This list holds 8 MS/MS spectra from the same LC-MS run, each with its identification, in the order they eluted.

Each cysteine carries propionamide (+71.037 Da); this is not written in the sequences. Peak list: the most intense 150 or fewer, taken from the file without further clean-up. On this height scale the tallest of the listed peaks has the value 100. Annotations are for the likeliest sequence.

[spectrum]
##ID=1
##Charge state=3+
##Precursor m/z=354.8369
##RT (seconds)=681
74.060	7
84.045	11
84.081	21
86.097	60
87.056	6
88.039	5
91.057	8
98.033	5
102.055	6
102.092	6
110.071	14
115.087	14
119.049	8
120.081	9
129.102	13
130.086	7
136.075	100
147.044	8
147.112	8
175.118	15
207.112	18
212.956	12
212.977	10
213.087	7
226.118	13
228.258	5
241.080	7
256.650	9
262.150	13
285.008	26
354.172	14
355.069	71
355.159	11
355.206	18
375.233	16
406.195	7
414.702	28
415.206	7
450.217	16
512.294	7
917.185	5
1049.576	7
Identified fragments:
175.118  y1
262.150  y2
375.233  y3
512.294  y4
256.650  y4²⁺
414.702  y7²⁺
450.217  y8²⁺
406.195  y7-NH3²⁺
207.112  a2
86.097  Imm-L/I
87.056  Imm-N
88.039  Imm-D
110.071  Imm-H
136.075  Imm-Y
415.206  y7²⁺ isotope
Interpretation: YASDNHLSR (very strong)
Modified residues: none
Molecular formula: C44H67N15O16
Theoretical neutral mass: 1061.4890 Da
Matched intensity: 49%
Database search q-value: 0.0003
Organism: Bos taurus

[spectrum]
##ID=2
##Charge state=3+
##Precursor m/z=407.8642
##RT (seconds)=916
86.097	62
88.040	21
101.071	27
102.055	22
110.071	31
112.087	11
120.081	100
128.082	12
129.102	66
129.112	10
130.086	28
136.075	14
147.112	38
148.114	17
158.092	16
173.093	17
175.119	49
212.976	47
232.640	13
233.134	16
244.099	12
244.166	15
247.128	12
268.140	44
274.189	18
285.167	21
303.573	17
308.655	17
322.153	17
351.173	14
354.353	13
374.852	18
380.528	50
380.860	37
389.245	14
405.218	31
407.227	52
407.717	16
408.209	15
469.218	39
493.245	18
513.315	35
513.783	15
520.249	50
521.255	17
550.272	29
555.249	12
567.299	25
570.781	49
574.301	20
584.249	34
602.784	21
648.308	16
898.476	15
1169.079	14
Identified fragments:
175.119  y1
322.153  y2
469.218  y3
584.249  y4
285.167  b2
567.299  b5
158.092  y1-NH3
520.249  y4-CH4SO
648.308  y6-CH4SO
268.140  b2-NH3
247.128  b4-NH3²⁺
550.272  b5-NH3
101.071  a1
88.040  Imm-D
112.087  Imm-R-NH3
120.081  Imm-F
129.112  Imm-R
521.255  y4-CH4SO isotope
Interpretation: QRPQGADFM[+15.9949]R (very strong)
Modified residues: oxidation on M9
Molecular formula: C50H80N18O16S
Theoretical neutral mass: 1220.5720 Da
Matched intensity: 37%
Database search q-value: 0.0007
Organism: Bos taurus

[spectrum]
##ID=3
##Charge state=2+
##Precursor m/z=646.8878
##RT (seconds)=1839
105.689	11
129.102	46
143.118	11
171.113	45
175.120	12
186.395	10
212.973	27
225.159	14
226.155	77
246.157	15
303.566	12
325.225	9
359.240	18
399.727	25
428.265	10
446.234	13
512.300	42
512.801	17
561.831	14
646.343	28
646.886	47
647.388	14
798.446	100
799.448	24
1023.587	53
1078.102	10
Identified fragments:
175.120  y1
446.234  y4
798.446  y8
399.727  y8²⁺
1023.587  y10
512.300  y10²⁺
561.831  y11²⁺
171.113  b2
143.118  a2
646.886  precursor²⁺
226.155  internal PK
325.225  internal VPK
512.801  y10²⁺ isotope
647.388  precursor²⁺ isotope
799.448  y8 isotope
Interpretation: AVVPKPAALPSSR (strong)
Modified residues: none
Molecular formula: C58H101N17O16
Theoretical neutral mass: 1291.7612 Da
Matched intensity: 71%
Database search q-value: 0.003
Organism: Bos taurus

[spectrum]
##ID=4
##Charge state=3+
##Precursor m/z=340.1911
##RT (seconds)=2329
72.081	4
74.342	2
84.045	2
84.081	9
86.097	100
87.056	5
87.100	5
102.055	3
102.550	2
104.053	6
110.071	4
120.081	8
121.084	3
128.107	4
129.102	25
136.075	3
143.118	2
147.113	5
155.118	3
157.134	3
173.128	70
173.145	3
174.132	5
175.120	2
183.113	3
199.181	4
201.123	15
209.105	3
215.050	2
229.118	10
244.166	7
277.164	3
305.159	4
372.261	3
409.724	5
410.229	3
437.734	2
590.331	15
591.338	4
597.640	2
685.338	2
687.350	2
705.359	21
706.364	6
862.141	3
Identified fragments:
147.113  y1
244.166  y2
372.261  y3
590.331  y5
705.359  y6
409.724  y7²⁺
201.123  b2
129.102  y1-H2O
687.350  y6-H2O
183.113  b2-H2O
173.128  a2
229.118  internal ID
84.081  Imm-K-NH3
86.097  Imm-L/I
104.053  Imm-M
87.100  Imm-L/I isotope
174.132  a2 isotope
410.229  y7²⁺ isotope
591.338  y5 isotope
706.364  y6 isotope
Interpretation: SIIDSMKPK (very strong)
Modified residues: none
Molecular formula: C44H79N11O14S
Theoretical neutral mass: 1017.5529 Da
Matched intensity: 81%
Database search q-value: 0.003
Organism: Bos taurus

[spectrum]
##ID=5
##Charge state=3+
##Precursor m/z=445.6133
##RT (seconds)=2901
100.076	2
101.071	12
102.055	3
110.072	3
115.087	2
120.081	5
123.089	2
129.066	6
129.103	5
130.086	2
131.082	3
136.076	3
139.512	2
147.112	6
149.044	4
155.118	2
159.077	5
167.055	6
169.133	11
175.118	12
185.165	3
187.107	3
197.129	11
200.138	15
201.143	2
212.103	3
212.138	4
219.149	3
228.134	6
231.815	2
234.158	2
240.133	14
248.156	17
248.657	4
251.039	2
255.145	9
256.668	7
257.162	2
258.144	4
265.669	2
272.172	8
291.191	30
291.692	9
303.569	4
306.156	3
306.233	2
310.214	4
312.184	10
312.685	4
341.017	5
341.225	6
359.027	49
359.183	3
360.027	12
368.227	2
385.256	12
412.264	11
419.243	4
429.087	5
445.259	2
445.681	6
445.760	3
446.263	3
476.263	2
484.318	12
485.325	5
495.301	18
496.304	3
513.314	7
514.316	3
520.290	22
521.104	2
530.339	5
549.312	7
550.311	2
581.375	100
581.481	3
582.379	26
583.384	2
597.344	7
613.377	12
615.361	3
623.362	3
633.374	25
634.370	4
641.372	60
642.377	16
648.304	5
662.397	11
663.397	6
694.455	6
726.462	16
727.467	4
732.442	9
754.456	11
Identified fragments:
175.118  y1
272.172  y2
385.256  y3
484.318  y4
581.375  y5
291.191  y5²⁺
694.455  y6
341.225  b3
412.264  b4
513.314  b5
257.162  b5²⁺
641.372  b6
754.456  b7
255.145  y2-NH3
368.227  y3-NH3
495.301  b5-H2O
248.156  b5-H2O²⁺
623.362  b6-H2O
312.184  b6-H2O²⁺
613.377  a6
726.462  a7
169.133  internal PV-CO
197.129  internal PV
310.214  internal LPV
101.071  Imm-Q
248.657  b5-H2O²⁺ isotope
291.692  y5²⁺ isotope
312.685  b6-H2O²⁺ isotope
485.325  y4 isotope
496.304  b5-H2O isotope
514.316  b5 isotope
582.379  y5 isotope
583.384  y5 2nd isotope
642.377  b6 isotope
727.467  a7 isotope
Interpretation: RALATQLPVLPR (very strong)
Modified residues: none
Molecular formula: C60H107N19O15
Theoretical neutral mass: 1333.8194 Da
Matched intensity: 58%
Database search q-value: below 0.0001
Apparently also in the isolation window: GTVLTLMR, charge 2, m/z 445.76; its peaks: b2 159.077, b3 258.144, y2 306.156, y3 419.243, y4 520.290, y5 633.374, y6 732.442

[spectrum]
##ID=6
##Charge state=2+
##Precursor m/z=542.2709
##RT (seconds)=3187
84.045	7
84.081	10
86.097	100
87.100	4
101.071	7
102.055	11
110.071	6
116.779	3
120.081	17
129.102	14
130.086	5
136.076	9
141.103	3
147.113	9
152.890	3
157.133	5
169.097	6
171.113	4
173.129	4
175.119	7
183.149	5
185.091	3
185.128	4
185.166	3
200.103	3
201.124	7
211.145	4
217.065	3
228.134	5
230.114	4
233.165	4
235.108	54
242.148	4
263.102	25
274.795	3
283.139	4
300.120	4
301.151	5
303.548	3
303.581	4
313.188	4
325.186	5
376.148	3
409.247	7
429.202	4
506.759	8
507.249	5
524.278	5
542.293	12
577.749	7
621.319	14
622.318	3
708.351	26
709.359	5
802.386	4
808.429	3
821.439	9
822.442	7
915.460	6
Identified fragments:
147.113  y1
409.247  y3
524.278  y4
621.319  y5
708.351  y6
821.439  y7
263.102  b2
129.102  y1-H2O
130.086  y1-NH3
507.249  y4-NH3
235.108  a2
173.129  internal IS-CO
185.091  internal SP
201.124  internal IS
300.120  internal SPD
376.148  internal PDY
84.081  Imm-K-NH3
86.097  Imm-L/I
120.081  Imm-F
136.076  Imm-Y
87.100  Imm-L/I isotope
622.318  y5 isotope
709.359  y6 isotope
822.442  y7 isotope
Interpretation: DFISPDYVK (very strong)
Modified residues: none
Molecular formula: C51H74N10O16
Theoretical neutral mass: 1082.5284 Da
Matched intensity: 67%
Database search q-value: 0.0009
Organism: Bos taurus

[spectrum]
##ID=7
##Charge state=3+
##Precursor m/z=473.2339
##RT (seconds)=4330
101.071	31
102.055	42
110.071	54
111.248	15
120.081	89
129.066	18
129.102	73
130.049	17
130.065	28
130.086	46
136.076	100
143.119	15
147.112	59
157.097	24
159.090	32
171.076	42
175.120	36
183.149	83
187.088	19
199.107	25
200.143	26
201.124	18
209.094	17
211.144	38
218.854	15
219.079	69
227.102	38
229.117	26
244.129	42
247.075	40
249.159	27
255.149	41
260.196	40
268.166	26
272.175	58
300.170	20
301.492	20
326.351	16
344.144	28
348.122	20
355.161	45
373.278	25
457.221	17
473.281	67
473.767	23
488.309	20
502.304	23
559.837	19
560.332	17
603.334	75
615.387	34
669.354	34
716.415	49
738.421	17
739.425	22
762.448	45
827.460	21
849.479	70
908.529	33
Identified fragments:
147.112  y1
260.196  y2
373.278  y3
488.309  y4
603.334  y5
716.415  y6
247.075  b2
348.122  b3
129.102  y1-H2O
130.086  y1-NH3
219.079  a2
344.144  internal LDD
355.161  internal PEQ
101.071  Imm-Q
102.055  Imm-E
Interpretation: DMTPEQLDDILK (very strong)
Modified residues: none
Molecular formula: C60H100N14O23S
Theoretical neutral mass: 1416.6806 Da
Matched intensity: 31%
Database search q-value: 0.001
Organism: Bos taurus

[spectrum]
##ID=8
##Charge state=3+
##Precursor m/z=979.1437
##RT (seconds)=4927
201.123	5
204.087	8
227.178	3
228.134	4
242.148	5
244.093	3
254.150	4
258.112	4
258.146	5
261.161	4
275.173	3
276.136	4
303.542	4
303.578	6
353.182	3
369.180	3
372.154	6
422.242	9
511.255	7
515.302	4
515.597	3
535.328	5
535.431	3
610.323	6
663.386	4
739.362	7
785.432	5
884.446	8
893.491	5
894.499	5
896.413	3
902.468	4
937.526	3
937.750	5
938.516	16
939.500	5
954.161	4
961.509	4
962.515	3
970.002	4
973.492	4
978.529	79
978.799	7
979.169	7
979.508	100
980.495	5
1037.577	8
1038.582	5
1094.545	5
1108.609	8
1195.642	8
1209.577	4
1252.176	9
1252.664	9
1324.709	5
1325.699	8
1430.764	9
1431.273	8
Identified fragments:
275.173  y2
422.242  y3
535.328  y4
663.386  y5
938.516  y7
1037.577  y8
1108.609  y9
1195.642  y10
1324.709  y11
372.154  b3
258.146  y2-NH3
244.093  internal DGA
258.112  internal GAE
511.255  internal PPSTQ
610.323  internal PPSTQV
1038.582  y8 isotope
Interpretation: [-17.0265]-QYPPSTQVELQNDGAESAVFQQLFQK (strong)
Modified residues: cyclisation to pyroglutamate on the N-terminus
Molecular formula: C131H195N33O44
Theoretical neutral mass: 2934.4036 Da
Matched intensity: 21%
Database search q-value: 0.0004
Organism: Bos taurus

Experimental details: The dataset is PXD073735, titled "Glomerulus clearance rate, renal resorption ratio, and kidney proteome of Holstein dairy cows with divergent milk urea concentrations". The sample comes from Bos taurus. Sample conditions: strain: German Holstein; material: kidney cortex and medulla; medium: total mixed ration, 15% crude protein. The digestion used trypsin. Measurements were performed with Q Exactive HF as the instrument.